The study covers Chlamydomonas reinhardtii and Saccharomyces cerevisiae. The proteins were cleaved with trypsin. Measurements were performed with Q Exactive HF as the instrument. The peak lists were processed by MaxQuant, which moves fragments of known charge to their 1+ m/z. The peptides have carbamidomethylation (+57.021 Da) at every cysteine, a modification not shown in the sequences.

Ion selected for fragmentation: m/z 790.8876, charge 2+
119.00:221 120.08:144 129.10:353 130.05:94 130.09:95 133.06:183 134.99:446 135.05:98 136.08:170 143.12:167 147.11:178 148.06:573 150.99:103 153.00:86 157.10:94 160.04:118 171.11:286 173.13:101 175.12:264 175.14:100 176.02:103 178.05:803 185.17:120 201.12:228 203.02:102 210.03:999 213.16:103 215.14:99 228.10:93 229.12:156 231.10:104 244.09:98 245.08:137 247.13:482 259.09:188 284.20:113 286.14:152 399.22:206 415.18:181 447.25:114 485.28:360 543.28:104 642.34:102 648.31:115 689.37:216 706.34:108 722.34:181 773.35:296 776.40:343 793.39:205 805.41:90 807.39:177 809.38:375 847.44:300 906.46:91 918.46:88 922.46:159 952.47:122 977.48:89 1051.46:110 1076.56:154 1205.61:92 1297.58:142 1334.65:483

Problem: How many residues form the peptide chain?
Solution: Number of residues: 14.

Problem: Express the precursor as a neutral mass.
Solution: It comes to 1579.761 Da, via (m/z − 1.00728) × 2.

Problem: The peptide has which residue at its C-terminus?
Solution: E, that is, glutamate.

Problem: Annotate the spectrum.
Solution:
ion	m/z
y1	148.06
y2	247.13
y8	952.47
y11	1297.58
b2	171.11
b3	284.20
b4	399.22
b10	1076.56
b11	1205.61
b12	1334.65
y1-H2O	130.05
y2-H2O	229.12
a2	143.12
GLD internal	286.14
GLDE internal	415.18
imm. Y	136.08

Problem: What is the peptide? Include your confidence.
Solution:
#1 LGLDETYKGVEEVE (very high)

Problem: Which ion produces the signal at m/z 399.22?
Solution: It is b4 at m/z 399.22: the first 4 residues (LGLD), charge 1+.

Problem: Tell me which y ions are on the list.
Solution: y1, y2, y8 and y11.